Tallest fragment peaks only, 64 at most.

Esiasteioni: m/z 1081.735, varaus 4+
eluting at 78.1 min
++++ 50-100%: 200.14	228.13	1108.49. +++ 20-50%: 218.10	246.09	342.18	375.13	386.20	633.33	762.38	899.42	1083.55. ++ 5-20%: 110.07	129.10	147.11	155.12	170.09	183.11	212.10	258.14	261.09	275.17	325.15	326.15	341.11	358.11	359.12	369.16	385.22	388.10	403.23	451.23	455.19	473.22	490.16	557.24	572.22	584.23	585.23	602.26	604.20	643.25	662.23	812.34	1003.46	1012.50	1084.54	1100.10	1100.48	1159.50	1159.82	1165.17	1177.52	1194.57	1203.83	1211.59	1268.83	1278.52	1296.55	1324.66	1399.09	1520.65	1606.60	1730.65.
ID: NLNMENDPNNEEIDEVTHPN[Deamidated]GNYDTELQALHEMVQQK (weak, 45%); else NLNMENDPNNEEIDEVTHPNGN[Deamidated]YDTELQALHEMVQQK (very weak, 10%); else NLNMENDPNNEEIDEVTHPNGNYDTELQALHEMVQQK selected as M+1 (very weak, 10%); else NLNMENDPN[Deamidated]NEEIDEVTHPNGNYDTELQALHEMVQQK (very weak, 5%)
Measured neutral mass: 4322.911 Da
Marked peaks, assuming the first:
147.11 y1+
275.17 y2+
403.23 y3+
633.33 y5+
762.38 y6+
1083.55 y9+
228.13 b2+
342.18 b3+
473.22 b4+
602.26 b5+
129.10 y1-H2O+
258.14 y2-NH3+
385.22 y3-H2O+
386.20 y3-NH3+
325.15 b3-NH3+
585.23 b5-NH3+
200.14 a2+
212.10 int(PN)
218.10 int(NM-CO)
246.09 int(NM)
261.09 int(ME)
326.15 int(PNN)
341.11 int(END-H2O)
359.12 int(END)
375.13 int(NME)
451.23 int(ALHE)
455.19 int(PNNE)
490.16 int(MEND)
584.23 int(PNNEE)
110.07 imm. H

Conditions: The specimen is from Homo sapiens. The proteins underwent trypsin digestion. Fragmentation = HCD.